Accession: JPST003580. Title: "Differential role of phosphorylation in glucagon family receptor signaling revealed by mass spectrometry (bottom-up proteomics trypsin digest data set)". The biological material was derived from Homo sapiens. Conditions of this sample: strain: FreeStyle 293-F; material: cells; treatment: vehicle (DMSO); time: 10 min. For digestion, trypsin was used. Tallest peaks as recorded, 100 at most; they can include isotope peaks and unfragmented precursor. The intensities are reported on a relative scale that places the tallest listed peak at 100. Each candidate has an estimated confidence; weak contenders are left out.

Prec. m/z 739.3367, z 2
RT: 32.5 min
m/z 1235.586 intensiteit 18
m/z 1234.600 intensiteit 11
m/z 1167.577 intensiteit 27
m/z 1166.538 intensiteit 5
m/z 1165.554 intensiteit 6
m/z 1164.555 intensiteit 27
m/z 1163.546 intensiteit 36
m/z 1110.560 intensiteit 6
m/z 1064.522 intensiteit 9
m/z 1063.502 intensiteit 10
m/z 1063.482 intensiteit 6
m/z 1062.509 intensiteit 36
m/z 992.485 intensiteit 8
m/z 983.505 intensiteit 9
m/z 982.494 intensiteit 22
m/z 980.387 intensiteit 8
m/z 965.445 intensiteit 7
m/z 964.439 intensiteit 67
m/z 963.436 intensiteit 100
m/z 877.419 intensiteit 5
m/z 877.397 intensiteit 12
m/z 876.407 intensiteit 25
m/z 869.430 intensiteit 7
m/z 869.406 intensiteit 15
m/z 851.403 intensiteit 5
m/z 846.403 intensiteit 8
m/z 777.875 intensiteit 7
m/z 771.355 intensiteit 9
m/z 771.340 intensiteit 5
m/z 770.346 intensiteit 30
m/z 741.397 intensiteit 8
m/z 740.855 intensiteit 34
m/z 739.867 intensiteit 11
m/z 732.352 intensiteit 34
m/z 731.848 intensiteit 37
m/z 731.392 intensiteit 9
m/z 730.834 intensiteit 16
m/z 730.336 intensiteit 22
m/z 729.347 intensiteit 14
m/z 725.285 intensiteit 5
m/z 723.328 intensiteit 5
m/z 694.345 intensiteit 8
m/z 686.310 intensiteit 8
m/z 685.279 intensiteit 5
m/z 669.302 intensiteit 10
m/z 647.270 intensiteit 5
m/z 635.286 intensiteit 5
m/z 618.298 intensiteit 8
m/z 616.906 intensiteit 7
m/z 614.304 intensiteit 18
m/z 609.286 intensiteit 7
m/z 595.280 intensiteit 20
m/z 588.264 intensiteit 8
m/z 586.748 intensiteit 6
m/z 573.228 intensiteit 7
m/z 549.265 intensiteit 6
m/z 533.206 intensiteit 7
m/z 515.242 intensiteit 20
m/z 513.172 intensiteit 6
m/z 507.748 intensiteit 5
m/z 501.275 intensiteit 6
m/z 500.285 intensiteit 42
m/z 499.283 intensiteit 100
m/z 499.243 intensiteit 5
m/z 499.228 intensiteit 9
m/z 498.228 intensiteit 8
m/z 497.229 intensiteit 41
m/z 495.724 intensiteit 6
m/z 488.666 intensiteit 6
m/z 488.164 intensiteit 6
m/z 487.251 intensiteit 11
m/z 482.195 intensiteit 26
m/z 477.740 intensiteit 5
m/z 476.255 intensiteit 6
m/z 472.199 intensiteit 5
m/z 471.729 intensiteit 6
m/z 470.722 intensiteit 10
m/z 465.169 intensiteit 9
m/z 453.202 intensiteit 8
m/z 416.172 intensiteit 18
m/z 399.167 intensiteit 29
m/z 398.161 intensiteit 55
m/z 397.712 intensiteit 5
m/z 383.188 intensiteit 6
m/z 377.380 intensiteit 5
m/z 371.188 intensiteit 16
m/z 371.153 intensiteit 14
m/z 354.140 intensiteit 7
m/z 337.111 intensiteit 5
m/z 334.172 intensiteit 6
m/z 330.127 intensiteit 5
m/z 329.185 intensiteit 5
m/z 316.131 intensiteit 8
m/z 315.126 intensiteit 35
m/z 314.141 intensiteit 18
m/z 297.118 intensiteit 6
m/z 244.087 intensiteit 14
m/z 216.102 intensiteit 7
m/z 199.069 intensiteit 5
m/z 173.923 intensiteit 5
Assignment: [+57.0215]-GEATVSFDDPPSAK (prob. 0.70); alternatively anything else (prob. 0.30)
Assignments: 499.283 y5, 614.304 y6, 729.347 y7, 876.407 y8, 963.436 y9, 1062.509 y10, 1163.546 y11, 1234.600 y12, 244.087 b2, 315.126 b3, 416.172 b4, 515.242 b5, 609.286 y12-NH3²⁺, 297.118 b3-H2O, 398.161 b4-H2O, 497.229 b5-H2O, 216.102 a2, 487.251 a5, 730.336 precursor-H2O²⁺, 334.172 internal VSF, 316.131 b3+i, 399.167 b4-H2O+i, 498.228 b5-H2O+i, 500.285 y5+i, 730.834 precursor-H2O²⁺+i, 964.439 y9+i, 965.445 y9+2i, 1164.555 y11+i, 1165.554 y11+2i